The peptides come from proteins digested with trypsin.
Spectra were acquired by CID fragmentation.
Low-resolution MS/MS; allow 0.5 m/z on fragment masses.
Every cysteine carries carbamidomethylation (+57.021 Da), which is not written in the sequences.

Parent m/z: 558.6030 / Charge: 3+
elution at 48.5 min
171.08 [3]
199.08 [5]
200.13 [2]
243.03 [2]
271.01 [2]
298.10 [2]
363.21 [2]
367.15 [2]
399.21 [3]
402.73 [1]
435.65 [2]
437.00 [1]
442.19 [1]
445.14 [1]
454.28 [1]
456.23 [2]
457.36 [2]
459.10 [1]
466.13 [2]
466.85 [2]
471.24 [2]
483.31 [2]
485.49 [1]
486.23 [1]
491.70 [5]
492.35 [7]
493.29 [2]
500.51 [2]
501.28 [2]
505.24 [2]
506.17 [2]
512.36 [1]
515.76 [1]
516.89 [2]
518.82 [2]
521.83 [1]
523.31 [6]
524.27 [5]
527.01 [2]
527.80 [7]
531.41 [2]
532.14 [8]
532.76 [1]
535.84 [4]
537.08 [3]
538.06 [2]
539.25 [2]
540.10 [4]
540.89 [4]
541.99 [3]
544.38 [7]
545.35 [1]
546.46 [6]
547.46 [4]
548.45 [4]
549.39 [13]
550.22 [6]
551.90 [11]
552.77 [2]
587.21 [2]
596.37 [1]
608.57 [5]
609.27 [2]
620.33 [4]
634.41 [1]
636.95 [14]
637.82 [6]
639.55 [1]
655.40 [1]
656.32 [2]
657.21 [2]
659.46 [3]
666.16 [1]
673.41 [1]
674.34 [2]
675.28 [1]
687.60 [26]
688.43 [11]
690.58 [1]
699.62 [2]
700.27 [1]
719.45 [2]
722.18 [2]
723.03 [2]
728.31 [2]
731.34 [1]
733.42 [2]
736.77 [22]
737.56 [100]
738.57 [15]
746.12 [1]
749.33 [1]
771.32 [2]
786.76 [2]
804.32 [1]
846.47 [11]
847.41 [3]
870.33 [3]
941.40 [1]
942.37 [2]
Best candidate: DDLDQSPVALQESTR
Conf.: high
Theoretical neutral mass: 1672.7904 Da
Fragment matches:
363.21,y3 +STR
620.33,y5 +QE
733.42,y6 +L
544.38,y10++
608.57,y11++ +Q
587.21,b5
870.33,b8 +SPV